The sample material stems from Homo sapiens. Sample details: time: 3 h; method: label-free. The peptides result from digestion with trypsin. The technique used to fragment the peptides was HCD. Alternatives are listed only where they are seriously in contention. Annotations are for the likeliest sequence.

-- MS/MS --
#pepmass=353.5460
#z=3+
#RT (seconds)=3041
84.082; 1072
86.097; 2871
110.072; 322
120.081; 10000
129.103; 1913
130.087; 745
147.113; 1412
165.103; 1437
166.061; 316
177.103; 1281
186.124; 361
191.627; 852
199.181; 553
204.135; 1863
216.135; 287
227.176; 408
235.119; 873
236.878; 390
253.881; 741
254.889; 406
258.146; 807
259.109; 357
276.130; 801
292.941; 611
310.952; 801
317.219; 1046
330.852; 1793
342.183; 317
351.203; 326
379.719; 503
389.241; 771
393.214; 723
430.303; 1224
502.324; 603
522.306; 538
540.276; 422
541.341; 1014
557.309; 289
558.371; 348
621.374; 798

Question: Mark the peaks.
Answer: immonium K-NH3 84.08, immonium L/I 86.10, immonium F 120.08, y1-H2O 129.10, y1-NH3 130.09, y1 147.11, internal LL-CO 199.18, b2 216.14, internal LL 227.18, y2-H2O 258.15, internal PPF 342.18, y3 389.24, b4-NH3 393.21, y4 502.32, b5 557.31

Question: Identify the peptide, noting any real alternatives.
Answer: SKPPFLLEK 0.99

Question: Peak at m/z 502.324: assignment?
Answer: The annotation at m/z 502.324 is y4, which stands for the last 4 residues (LLEK), charge 1+.

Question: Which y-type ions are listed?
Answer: y1, y3 and y4.